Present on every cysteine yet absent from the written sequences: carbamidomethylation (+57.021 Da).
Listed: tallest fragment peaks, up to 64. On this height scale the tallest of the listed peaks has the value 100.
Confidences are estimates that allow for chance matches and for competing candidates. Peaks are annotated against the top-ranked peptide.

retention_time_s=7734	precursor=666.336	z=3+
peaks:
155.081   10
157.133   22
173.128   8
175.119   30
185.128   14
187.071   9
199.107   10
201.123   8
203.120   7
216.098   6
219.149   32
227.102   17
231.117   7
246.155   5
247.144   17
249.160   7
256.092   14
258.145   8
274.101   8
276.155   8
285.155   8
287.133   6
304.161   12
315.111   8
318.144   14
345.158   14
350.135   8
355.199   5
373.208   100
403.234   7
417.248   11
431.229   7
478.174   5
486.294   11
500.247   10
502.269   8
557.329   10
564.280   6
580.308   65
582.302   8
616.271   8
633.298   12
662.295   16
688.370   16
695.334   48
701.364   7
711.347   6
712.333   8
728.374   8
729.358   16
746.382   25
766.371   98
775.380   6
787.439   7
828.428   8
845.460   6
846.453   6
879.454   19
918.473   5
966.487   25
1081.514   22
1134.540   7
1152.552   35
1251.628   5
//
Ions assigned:
- y1, 175.119
- y2, 304.161
- y3, 417.248
- y4, 580.308
- y5, 695.334
- y6, 766.371
- y7, 879.454
- y8, 966.487
- y9, 1081.514
- y10, 1152.552
- y11, 1251.628
- b2, 247.144
- b6, 633.298
- b7, 746.382
- y2-NH3, 287.133
- y7-H2O²⁺, 431.229
- y10-H2O, 1134.540
- b6-NH3, 616.271
- b7-H2O, 728.374
- b7-NH3, 729.358
- b8-NH3, 828.428
- a2, 219.149
- internal-LA-CO, 157.133
- internal-SL-CO, 173.128
- internal-LA, 185.128
- internal-AD, 187.071
- internal-SL, 201.123
- internal-SQ, 216.098
- internal-ADS-H2O, 256.092
- internal-ADS, 274.101
- internal-GNL, 285.155
- internal-ADY, 350.135
Best hit: VFSQGNLVADSLADYLER
How sure: near certain
Chemical formula: C88H137N23O30
Intensity explained: 63%
Backbone bonds with an ion: 13 of 17
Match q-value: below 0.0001
Organism: Ruegeria pomeroyi
Residues the ladder does not order: V1-F2, S3-N6

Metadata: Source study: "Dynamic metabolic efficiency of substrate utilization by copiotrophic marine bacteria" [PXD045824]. Species listed for the study: Alteromonas macleodii and Ruegeria pomeroyi DSS-3. The sample: strain: DSS-3; material: cells; medium: acetate. Digestion enzyme: trypsin. Instrument | Orbitrap Fusion.